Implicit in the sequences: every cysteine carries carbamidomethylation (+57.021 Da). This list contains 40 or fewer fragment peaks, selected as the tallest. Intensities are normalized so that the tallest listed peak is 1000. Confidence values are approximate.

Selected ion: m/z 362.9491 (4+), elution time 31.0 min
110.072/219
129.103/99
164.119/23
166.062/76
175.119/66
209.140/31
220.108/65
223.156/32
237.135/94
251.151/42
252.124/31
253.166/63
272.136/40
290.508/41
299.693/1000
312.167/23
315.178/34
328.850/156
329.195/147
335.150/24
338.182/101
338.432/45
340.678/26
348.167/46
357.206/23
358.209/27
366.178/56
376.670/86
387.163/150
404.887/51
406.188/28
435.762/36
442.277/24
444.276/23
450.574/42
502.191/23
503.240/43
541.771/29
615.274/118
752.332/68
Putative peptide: VHLDDRDIRPGR
Match confidence: high
Molecular formula: C60H101N23O19 | Theoretical neutral mass: 1447.7644 Da | Protein's organism: Methanococcus maripaludis | Observed mass: 1447.767 Da | Stretches of unproven order: L3-D4, I8-R9, P10-G11
Fragment assignments: 110.072 -> immonium H | 175.119 -> y1 | 209.140 -> a2 | 223.156 -> internal HL-CO | 237.135 -> b2 | 251.151 -> internal HL | 272.136 -> internal DR | 290.508 -> y7^3+ | 299.693 -> y5^2+ | 312.167 -> y3-NH3 | 328.850 -> y8^3+ | 329.195 -> y3 | 338.182 -> y11^4+ | 338.432 -> y11^4+ isotope | 357.206 -> y6^2+ | 366.178 -> internal HLD | 387.163 -> internal DDR | 404.887 -> y10^3+ | 450.574 -> y11^3+ | 502.191 -> internal DDRD | 541.771 -> y9-NH3^2+

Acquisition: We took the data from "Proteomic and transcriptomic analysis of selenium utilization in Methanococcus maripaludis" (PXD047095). This sample is of Methanococcus maripaludis origin. Recorded for this sample: strain: JJ (DSM 2067); genome: CP026606; material: cells; medium: McSe medium. Enzyme: trypsin. Which instrument and fragmentation? Q Exactive and HCD.